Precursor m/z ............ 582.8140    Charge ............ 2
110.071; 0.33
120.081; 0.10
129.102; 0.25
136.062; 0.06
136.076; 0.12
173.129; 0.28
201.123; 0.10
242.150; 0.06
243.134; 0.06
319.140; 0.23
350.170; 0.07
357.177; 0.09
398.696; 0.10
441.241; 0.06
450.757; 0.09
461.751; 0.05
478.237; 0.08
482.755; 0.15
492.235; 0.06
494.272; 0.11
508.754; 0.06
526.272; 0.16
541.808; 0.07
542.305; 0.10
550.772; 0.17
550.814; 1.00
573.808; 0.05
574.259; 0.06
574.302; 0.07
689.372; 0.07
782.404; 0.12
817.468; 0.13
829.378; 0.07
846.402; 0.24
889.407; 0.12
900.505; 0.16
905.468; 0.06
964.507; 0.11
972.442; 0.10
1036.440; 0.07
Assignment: SLM[Oxidation]KRWSQL
Conf.: 99%
Modifications: oxidation on M3
Formula: C51H85N15O14S
Mass error: +1.1 ppm
Bond coverage: 4 of 8
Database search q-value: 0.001
Order not fixed by the main ion series: S1-L2, R5-S7, Q8-L9
Peak annotations: 689.37 y5+, 817.47 y6+ +K, 964.51 y7+ +M[Oxidation], 482.76 y7++, 201.12 b2+ +SL, 905.47 b7+, 242.15 y2-H2O+, 243.13 y2-NH3+, 900.51 y7-CH4SO+, 450.76 y7-CH4SO++, 508.75 b8-NH3++, 173.13 a2+, 550.81 p-CH4SO++, 573.81 p-H2O++, 574.30 p-NH3++

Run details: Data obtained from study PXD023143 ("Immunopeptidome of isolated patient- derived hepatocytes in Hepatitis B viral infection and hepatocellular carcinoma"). Derived from Homo sapiens. The sample: extract: HLA-I bound peptides (immunoprecipitation). The peptides were not produced by a protease digestion step. The measurements used Orbitrap Fusion Lumos as the mass spectrometer and HCD for fragmentation.